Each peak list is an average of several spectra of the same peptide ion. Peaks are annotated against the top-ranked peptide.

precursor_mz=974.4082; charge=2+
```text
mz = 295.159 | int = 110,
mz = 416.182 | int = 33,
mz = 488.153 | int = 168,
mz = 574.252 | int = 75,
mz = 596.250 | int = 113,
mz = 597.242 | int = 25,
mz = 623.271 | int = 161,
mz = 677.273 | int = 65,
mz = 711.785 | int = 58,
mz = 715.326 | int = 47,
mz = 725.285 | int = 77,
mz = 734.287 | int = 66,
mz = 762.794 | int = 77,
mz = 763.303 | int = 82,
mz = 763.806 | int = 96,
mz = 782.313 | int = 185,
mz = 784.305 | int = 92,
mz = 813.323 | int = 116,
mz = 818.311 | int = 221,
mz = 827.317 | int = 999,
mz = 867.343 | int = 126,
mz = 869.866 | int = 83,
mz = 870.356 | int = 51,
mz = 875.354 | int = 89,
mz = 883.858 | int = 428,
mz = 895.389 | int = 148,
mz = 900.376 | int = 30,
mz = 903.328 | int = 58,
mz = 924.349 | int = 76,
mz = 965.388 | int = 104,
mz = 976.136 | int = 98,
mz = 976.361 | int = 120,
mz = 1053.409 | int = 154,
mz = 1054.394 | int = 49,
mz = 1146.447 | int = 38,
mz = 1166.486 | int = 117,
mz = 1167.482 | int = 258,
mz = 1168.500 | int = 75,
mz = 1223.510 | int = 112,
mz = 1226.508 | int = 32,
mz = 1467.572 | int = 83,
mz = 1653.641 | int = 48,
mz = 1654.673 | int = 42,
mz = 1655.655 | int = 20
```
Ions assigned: 295.159 -> y2 +IY, 596.250 -> y5 +DGE, 725.285 -> y6 +E, 782.313 -> y7 +G, 895.389 -> y8 +L, 623.271 -> b6, 867.343 -> b8 +ED, 924.349 -> b9 +G, 1053.409 -> b10 +E, 1166.486 -> b11 +L, 1223.510 -> b12 +G, 1467.572 -> b14 +ED, 734.287 -> b14(2+), 762.794 -> b15(2+) +G, 1653.641 -> b16 +E, 827.317 -> b16(2+), 883.858 -> b17(2+) +I, 818.311 -> b16-18(2+), 875.354 -> b17-17(2+), 965.388 -> precursor-18(2+), 763.303 -> b15(2+) iso1, 763.806 -> b15(2+) iso2
Sequence: N(+0.98)GAHELEDGELGEDGEIY
Confidence: almost certain, 99%
PTMs: deamidation on N1; Elemental formula: C81H118N20O36; Theoretical neutral mass: 1946.8018 Da; Explained intensity: 69%

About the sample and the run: The sample was prepared from Zea mays. Precursors were fragmented using CID.